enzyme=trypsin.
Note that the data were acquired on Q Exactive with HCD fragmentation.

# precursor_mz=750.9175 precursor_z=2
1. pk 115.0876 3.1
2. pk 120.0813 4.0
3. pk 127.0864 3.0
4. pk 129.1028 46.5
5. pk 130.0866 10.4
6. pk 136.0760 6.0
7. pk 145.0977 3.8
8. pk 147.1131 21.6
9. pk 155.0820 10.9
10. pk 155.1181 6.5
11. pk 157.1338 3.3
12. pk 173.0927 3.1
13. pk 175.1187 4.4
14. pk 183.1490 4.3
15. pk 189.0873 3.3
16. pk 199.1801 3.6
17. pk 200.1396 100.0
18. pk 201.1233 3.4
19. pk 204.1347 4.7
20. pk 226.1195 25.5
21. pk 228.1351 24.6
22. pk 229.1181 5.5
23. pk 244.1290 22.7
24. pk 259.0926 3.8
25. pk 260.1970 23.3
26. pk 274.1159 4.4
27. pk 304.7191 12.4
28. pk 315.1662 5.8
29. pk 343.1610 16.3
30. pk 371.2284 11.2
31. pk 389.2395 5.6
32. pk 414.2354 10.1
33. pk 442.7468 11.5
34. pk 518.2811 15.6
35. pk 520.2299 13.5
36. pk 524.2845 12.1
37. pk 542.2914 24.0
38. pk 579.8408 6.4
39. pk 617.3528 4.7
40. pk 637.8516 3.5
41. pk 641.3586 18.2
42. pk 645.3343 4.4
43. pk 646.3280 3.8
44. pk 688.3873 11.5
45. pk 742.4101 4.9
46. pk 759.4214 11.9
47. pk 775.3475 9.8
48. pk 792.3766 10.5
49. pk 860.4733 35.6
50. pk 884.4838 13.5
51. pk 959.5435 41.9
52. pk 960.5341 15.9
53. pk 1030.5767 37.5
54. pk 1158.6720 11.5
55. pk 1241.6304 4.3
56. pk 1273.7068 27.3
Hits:
1. [+57.0215]-GIDKAVTAAVEELK [more likely than not, 70%]
2. another sequence or form [less likely, 30%]
Neutral mass: 1499.820 Da
Ions assigned: 147.11 -> y1; 260.20 -> y2; 389.24 -> y3; 518.28 -> y4; 617.35 -> y5; 688.39 -> y6; 759.42 -> y7; 860.47 -> y8; 959.54 -> y9; 1030.58 -> y10; 1158.67 -> y11; 579.84 -> y11++; 1273.71 -> y12; 228.14 -> b2; 343.16 -> b3; 542.29 -> b5; 641.36 -> b6; 742.41 -> b7; 884.48 -> b9; 442.75 -> b9++; 1241.63 -> b12; 129.10 -> y1-H2O; 130.09 -> y1-NH3; 371.23 -> y3-H2O; 524.28 -> b5-H2O; 200.14 -> a2; 315.17 -> a3; 145.10 -> TA-CO internal; 155.08 -> TA-H2O internal; 173.09 -> TA internal; 201.12 -> VT internal; 229.12 -> ID internal; 244.13 -> DK internal; 259.09 -> EE internal; 414.24 -> DKAV internal